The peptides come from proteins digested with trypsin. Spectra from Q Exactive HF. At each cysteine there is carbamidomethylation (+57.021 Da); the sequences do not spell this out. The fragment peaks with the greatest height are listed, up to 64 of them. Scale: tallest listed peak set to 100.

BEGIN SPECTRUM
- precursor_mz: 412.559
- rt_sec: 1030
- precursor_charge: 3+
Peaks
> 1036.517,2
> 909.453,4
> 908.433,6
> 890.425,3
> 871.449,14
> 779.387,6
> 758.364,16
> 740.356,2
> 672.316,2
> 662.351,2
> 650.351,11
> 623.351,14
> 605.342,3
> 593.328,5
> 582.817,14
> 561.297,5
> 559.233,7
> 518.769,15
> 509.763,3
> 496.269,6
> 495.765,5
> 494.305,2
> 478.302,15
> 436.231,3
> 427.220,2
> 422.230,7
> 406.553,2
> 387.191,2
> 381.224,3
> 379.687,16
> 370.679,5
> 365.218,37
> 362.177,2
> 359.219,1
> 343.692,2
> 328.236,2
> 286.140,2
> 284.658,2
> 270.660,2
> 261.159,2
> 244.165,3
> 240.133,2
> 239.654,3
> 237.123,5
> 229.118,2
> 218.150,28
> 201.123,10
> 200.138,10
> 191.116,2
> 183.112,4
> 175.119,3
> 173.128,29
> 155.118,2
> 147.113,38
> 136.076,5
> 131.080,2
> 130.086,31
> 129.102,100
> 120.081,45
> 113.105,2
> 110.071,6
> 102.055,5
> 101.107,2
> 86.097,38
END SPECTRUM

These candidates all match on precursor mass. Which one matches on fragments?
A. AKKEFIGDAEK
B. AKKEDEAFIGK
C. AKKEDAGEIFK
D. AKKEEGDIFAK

The answer is D.

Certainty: confident, 99%
Assignments: 147.113 [y1], 218.150 [y2], 365.218 [y3], 183.112 [y3 2+], 478.302 [y4], 239.654 [y4 2+], 593.328 [y5], 650.351 [y6], 779.387 [y7], 908.433 [y8], 1036.517 [y9], 518.769 [y9 2+], 582.817 [y10 2+], 200.138 [b2], 328.236 [b3], 758.364 [b7], 379.687 [b7 2+], 871.449 [b8], 436.231 [b8 2+], 509.763 [b9 2+], 129.102 [y1-H2O], 130.086 [y1-NH3], 201.123 [y2-NH3], 890.425 [y8-H2O], 284.658 [b5-H2O 2+], 740.356 [b7-H2O], 370.679 [b7-H2O 2+], 427.220 [b8-H2O 2+], 406.553 [precursor-H2O 3+], 229.118 [internal DI], 261.159 [internal IF], 286.140 [internal GDI], 86.097 [L/I immonium], 101.107 [K immonium], 102.055 [E immonium], 120.081 [F immonium]